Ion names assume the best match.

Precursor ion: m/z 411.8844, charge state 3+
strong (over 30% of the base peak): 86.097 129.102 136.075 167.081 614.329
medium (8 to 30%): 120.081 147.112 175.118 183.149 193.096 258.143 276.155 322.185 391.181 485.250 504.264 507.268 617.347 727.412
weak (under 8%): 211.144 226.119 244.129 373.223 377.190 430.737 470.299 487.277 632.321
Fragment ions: imm(L/I) at 86.097; y1-18 at 129.102; y1 at 147.112; y2-18 at 258.143; y2 at 276.155; y6^2 at 373.223; y3 at 391.181; y7^2 at 430.737; y8^2 at 487.277; y4 at 504.264; y5 at 617.347
Peptide: EMLDKLIDEK
Est. probability: 99%
Lower-ranked matches: none in contention
Calculated monoisotopic mass: 1232.6322 Da; Error: -0.7 ppm; Bonds covered: 8 of 9; Protein match: Methionine synthase (metH, Q88KB5); Location: 986-995; Species: Pseudomonas putida; Observed mass: 1232.631 Da; Order not shown by the fragments: E1-M2

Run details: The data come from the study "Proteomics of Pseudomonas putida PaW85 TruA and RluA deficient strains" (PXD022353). Derived from Pseudomonas putida KT2440. The sample was digested using trypsin. Spectrometer: LTQ Orbitrap XL.